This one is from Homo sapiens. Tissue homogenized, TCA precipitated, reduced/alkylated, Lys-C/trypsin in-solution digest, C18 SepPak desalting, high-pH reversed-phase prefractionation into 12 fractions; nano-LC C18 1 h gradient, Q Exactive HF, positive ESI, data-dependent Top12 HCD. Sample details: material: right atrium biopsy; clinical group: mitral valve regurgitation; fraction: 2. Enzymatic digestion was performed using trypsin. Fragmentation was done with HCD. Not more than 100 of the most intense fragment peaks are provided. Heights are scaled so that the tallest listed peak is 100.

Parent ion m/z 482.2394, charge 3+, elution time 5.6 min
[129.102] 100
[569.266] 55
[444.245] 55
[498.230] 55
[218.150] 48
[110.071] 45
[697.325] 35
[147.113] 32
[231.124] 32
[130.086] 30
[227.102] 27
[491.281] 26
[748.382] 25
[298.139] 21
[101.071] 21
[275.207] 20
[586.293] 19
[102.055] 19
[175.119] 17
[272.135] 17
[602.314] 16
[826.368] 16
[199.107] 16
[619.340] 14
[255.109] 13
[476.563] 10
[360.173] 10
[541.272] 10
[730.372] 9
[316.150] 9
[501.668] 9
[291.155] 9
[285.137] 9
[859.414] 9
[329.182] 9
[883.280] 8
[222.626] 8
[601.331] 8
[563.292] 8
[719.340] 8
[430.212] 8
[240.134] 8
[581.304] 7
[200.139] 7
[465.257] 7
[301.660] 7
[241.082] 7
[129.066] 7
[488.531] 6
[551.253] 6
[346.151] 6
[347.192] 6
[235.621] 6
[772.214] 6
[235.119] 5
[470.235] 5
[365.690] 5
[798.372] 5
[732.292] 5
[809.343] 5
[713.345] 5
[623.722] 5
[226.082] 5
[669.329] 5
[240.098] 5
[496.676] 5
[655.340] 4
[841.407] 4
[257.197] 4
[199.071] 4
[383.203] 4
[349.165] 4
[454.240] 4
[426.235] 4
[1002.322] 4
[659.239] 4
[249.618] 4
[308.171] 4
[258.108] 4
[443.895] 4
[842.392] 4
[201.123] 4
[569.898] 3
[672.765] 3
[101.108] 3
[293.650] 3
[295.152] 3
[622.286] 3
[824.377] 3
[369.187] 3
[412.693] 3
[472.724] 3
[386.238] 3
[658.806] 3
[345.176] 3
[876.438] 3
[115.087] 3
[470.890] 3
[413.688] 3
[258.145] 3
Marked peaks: 101.07 -> immonium Q, 101.11 -> immonium K, 102.06 -> immonium E, 129.10 -> y(1)-H2O, 130.09 -> y(1)-NH3, 147.11 -> y(1), 249.62 -> b(4)^2+, 255.11 -> b(2)-NH3, 257.20 -> y(2)-H2O, 272.14 -> b(2), 275.21 -> y(2), 285.14 -> b(5)^2+, 298.14 -> PEA internal, 301.66 -> y(5)-NH3^2+, 345.18 -> SEK internal, 349.17 -> b(6)^2+, 365.69 -> y(6)-H2O^2+, 369.19 -> b(3), 383.20 -> RPE internal, 386.24 -> y(3)-H2O, 413.69 -> b(7)^2+, 430.21 -> y(7)-NH3^2+, 443.90 -> y(11)^3+, 454.24 -> RPEA internal, 470.24 -> a(4), 476.56 -> p-NH3^3+, 491.28 -> y(4), 498.23 -> b(4), 541.27 -> a(5), 551.25 -> b(5)-H2O, 569.27 -> b(5), 601.33 -> y(5)-H2O, 602.31 -> y(5)-NH3, 619.34 -> y(5), 669.33 -> a(6), 697.33 -> b(6), 730.37 -> y(6)-H2O, 748.38 -> y(6), 798.37 -> a(7), 809.34 -> b(7)-NH3, 826.37 -> b(7), 859.41 -> y(7)-NH3, 876.44 -> y(7)
Best match: DRPEAQEQSEKK (prob. 99%)
Mods: none
Chemical formula: C58H97N19O24
Monoisotopic mass: 1443.6954 Da
Precursor mass error: +0.7 ppm
Cleavages seen: 10 of 11
Source protein: Leiomodin-3 (LMOD3, Q0VAK6)
Organism: Homo sapiens
Neutral mass: 1443.696 Da
Order taken from the database: S9-E10